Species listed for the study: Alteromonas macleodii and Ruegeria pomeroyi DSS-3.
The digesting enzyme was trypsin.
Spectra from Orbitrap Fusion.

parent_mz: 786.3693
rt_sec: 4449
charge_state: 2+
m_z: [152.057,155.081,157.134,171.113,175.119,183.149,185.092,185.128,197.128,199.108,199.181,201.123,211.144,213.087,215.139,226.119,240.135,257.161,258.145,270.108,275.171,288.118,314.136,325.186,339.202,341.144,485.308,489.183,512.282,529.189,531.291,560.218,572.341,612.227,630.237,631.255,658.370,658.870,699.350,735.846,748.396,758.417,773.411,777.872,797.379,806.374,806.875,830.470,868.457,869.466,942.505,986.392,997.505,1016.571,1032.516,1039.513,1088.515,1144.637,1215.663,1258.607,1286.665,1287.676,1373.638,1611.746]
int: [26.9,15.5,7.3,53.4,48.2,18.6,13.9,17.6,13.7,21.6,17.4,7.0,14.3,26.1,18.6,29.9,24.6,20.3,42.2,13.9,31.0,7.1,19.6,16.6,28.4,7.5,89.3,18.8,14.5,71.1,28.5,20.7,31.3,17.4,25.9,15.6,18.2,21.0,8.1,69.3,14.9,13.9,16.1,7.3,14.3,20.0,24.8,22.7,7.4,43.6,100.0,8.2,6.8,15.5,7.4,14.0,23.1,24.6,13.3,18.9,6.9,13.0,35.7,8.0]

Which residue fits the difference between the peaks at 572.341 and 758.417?
A gap of 186.076 fits tryptophan (W), residue mass 186.079.

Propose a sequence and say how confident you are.
TPDGGSDPSWSPLQK
Confidence: firm, 99%
Other possibilities: n/a

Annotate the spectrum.
942.51 (y8); 485.31 (y4); 529.19 (internal PDGGSD); 735.85 (y14^2+); 171.11 (a2); 258.15 (y2-17); 1373.64 (y13); 572.34 (y5); 275.17 (y2); 339.20 (internal PLQ); 630.24 (b7); 199.11 (b2); 257.16 (y2-18); 314.14 (b3); 1258.61 (y12); 612.23 (b7-18); 1039.51 (y9-18); 758.42 (y6); 270.11 (internal PDG)

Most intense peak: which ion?
The m/z 942.505 peak is y8, meaning the last 8 residues (PSWSPLQK), charge 1+.

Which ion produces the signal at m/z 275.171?
The peak at m/z 275.171 comes from y2, that is, the last 2 residues (QK), charge 1+.

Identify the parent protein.
Tol-Pal system protein TolB (tolB, Q5LNU4, Ruegeria pomeroyi), residues 425 to 439.

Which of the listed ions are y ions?
y2, y4, y5, y6, y8, y12, y13 and y14.